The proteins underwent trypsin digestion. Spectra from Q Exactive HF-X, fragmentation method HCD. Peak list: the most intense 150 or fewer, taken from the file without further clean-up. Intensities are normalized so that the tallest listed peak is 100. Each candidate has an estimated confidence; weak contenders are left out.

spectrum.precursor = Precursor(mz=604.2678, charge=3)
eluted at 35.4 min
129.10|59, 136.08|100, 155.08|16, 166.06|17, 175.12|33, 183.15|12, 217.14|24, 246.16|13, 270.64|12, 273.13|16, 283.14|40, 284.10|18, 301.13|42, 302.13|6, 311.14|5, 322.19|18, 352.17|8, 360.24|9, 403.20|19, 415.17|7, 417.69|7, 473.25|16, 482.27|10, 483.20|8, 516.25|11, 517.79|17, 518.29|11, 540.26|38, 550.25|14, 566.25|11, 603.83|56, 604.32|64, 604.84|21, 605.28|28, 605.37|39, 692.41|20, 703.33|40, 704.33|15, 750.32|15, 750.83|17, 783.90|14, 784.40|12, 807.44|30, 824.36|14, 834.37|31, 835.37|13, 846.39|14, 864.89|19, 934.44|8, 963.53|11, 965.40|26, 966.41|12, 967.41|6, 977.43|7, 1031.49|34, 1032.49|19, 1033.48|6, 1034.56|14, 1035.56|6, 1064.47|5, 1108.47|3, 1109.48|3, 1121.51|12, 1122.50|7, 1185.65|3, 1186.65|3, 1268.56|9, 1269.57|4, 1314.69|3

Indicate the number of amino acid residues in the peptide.
Residues: 14.

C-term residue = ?
Residue: arginine (R).

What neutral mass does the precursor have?
With 1.00728 as the proton mass, (m/z − 1.00728) × 3 = 1809.782 Da.

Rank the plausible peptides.
YHNQFGVMMYHNNR (high, 99%)

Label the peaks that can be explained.
175.12 y1 +R, 403.20 y3 +NN, 540.26 y4 +H, 270.64 y4²⁺, 703.33 y5 +Y, 352.17 y5²⁺, 834.37 y6 +M, 417.69 y6²⁺, 965.40 y7 +M, 483.20 y7²⁺, 1064.47 y8 +V, 1121.51 y9 +G, 1268.56 y10 +F, 824.36 y13²⁺ +HNQ, 301.13 b2 +YH, 415.17 b3 +N, 846.39 b7, 977.43 b8 +M, 1108.47 b9 +M, 273.13 a2, 136.08 immonium Y, 302.13 b2+i, 704.33 y5+i, 835.37 y6+i, 966.41 y7+i, 967.41 y7+2i, 1269.57 y10+i

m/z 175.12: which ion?
m/z 175.12 is due to y1, that is, the last residue (R), charge 1+.

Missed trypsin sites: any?
No.

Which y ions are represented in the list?
y1, y3, y4, y5, y6, y7, y8, y9, y10 and y13.